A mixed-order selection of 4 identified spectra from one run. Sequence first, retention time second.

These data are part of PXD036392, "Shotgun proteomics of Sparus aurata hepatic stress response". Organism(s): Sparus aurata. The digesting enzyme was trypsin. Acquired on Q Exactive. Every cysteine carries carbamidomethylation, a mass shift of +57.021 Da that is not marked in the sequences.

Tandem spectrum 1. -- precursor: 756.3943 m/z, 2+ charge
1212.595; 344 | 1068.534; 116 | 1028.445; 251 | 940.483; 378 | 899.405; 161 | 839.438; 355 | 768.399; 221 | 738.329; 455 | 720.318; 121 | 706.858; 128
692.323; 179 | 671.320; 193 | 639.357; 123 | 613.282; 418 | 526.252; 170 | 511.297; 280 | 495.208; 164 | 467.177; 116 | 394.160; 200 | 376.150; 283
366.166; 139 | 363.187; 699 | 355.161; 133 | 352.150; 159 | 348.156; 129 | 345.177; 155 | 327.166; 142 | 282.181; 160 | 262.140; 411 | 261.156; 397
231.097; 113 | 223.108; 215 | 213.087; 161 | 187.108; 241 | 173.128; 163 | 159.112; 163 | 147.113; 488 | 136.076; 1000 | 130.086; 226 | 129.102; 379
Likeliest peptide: VSLGSQTAEQHINK
Certainty: near certain
Other possibilities: none found
Peak identities:
129.102: y1-H2O
130.086: y1-NH3
147.113: y1
159.112: a2
187.108: b2
261.156: y2
282.181: b3-H2O
345.177: int SLGS
511.297: y4
639.357: y5
706.858: y13^2
768.399: y6
839.438: y7
940.483: y8
1068.534: y9
1212.595: y11
Retention time: 25.2 min

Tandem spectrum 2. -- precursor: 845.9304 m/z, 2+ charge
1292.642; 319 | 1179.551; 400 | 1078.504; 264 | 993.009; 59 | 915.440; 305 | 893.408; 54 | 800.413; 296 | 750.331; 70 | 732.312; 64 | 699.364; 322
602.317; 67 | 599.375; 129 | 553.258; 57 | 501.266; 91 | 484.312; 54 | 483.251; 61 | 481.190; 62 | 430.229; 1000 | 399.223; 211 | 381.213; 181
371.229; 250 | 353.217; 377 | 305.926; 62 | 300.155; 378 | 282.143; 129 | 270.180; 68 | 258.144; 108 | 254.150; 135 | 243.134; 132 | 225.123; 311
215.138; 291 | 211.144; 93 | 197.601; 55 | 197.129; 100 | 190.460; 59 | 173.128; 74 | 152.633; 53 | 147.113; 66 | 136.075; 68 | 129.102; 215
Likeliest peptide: ELGVITYDTPTAPGEK
Certainty: near certain
Other possibilities: none found
Peak identities:
129.102: y1-H2O
136.075: imm(Y)
147.113: y1
215.138: a2
225.123: b2-H2O
243.134: b2
258.144: y2-H2O
270.180: int LGV
282.143: b3-H2O
300.155: b3
371.229: a4
381.213: b4-H2O
399.223: b4
430.229: y4
481.190: int TYDT
483.251: y5-H2O
501.266: y5
553.258: int PTAPGE
602.317: y6
699.364: y7
800.413: y8
915.440: y9
1078.504: y10
1179.551: y11
1292.642: y12
Retention time: 80.6 min

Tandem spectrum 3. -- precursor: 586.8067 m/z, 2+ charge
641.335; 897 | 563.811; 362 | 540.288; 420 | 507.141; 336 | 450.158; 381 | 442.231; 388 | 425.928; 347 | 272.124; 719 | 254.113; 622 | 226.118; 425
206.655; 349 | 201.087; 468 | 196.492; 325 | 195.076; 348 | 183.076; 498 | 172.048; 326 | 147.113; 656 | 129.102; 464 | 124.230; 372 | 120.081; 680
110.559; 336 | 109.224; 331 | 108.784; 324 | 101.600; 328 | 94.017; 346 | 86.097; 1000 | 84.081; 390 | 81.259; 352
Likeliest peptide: [Acetyl]-ASAFLTHQQK
Certainty: near certain
Other possibilities: none found
Peak identities:
84.081: imm(K-NH3)
86.097: imm(L/I)
120.081: imm(F)
129.102: y1-H2O
147.113: y1
183.076: b2-H2O
201.087: b2
254.113: b3-H2O
272.124: b3
540.288: y4
641.335: y5
Retention time: 56.8 min

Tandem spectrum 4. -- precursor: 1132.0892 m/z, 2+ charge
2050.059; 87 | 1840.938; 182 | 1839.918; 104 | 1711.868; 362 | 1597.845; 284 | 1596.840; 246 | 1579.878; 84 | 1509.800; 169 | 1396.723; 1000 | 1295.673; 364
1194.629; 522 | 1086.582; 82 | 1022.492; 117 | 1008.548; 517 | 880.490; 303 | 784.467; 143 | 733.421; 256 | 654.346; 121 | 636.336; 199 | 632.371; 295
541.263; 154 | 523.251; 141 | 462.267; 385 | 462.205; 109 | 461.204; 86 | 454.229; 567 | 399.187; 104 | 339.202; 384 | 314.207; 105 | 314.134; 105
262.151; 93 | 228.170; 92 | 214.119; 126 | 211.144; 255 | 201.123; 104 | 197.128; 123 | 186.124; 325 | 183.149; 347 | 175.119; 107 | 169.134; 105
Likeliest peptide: NVPLQDSITTWQFTGISLSR
Certainty: near certain
Other possibilities: none found
Peak identities:
169.134: int VP-CO
175.119: y1
183.149: int PL-CO
186.124: a2
197.128: int VP
201.123: int SI
211.144: int PL
214.119: b2
262.151: y2
314.207: int ISL
339.202: int PLQ
454.229: int PLQD
462.267: y4
541.263: int PLQDS
632.371: y6
654.346: int PLQDSI
733.421: y7
880.490: y8
1008.548: y9
1194.629: y10
1295.673: y11
1396.723: y12
1509.800: y13
1596.840: y14
1597.845: y14 iso1
1711.868: y15
1839.918: y16
2050.059: y18
Retention time: 142.7 min